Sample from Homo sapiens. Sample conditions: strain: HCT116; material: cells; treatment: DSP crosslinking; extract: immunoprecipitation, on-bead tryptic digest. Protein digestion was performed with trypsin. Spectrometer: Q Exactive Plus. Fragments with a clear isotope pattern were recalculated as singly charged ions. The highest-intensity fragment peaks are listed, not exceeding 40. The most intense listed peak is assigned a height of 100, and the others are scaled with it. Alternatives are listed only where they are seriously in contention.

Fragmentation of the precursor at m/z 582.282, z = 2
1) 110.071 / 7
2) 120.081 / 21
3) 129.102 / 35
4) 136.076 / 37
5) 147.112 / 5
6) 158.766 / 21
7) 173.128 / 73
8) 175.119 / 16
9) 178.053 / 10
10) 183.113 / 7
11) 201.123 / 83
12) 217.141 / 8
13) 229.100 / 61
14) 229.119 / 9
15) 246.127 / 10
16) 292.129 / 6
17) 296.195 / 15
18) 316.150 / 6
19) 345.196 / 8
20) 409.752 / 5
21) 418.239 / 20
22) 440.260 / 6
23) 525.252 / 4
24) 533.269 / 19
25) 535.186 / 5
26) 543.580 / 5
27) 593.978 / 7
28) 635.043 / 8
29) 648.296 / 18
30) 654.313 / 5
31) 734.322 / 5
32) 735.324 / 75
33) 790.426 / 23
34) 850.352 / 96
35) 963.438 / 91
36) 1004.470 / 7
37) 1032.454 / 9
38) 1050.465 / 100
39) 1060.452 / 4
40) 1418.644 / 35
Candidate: ISLDSDDGVSR [0.99]
Protein match: Isoform 2 of Lipid droplet assembly factor 1 (LDAF1, Q96B96-2) | Protein's organism: Homo sapiens | Residues whose order the peaks leave open: G8-S10
Interpreted peaks:
ion	m/z
a2	173.128
y1	175.119
b2-H2O	183.113
b2	201.123
internal LD	229.119
b3-H2O	296.195
internal SLD	316.150
y4	418.239
y5	533.269
y6	648.296
y7	735.324
y8	850.352
y9	963.438
y10-H2O	1032.454
y10	1050.465